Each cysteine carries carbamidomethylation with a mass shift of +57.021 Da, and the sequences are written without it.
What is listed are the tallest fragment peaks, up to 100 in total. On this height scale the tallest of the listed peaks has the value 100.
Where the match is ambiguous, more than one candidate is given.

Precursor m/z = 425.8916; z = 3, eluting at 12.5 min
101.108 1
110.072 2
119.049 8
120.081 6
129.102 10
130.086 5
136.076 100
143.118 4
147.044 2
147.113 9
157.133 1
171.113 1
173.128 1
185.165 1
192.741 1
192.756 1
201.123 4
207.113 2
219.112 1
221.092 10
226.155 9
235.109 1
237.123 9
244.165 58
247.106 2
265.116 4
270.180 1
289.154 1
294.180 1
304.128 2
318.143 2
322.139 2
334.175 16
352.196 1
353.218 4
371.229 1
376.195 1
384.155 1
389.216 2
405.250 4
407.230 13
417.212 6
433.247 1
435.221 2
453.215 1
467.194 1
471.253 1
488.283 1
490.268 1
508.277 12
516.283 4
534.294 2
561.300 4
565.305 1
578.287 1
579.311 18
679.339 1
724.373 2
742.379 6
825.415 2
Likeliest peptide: YGLVTYATYPK
How sure: 0.99
Molecular formula: C62H90N12O17; Monoisotopic mass: 1274.6547 Da; Share of listed intensity explained: 86%; From protein: Complement factor B (CFB, P00751); Taxon: Homo sapiens; Order not shown by the fragments: Y1-G2
Annotated peaks:
ion	m/z
immonium K	101.108
y1-H2O	129.102
y1-NH3	130.086
immonium Y	136.076
internal-GL-CO	143.118
y1	147.113
internal-GL	171.113
internal-VT-CO	173.128
internal-VT	201.123
internal-YA-CO	207.113
b2	221.092
y2-H2O	226.155
internal-YA	235.109
internal-TY-CO	237.123
y2	244.165
internal-TY-H2O	247.106
internal-TY	265.116
internal-GLV	270.180
b3	334.175
internal-GLVT	371.229
y3-H2O	389.216
a4	405.250
y3	407.230
b4	433.247
internal-VTYA	435.221
y4-H2O	490.268
y4	508.277
b5-H2O	516.283
b5	534.294
y5-H2O	561.300
y5	579.311
b6-H2O	679.339
y6-H2O	724.373
y6	742.379
y7-H2O	825.415

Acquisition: The sample was obtained from Homo sapiens. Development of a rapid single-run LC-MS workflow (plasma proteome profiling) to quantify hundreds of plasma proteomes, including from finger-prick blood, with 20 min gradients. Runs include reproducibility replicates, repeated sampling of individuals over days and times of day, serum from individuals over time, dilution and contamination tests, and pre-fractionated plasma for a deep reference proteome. Digested with trypsin. Fragmentation type: HCD.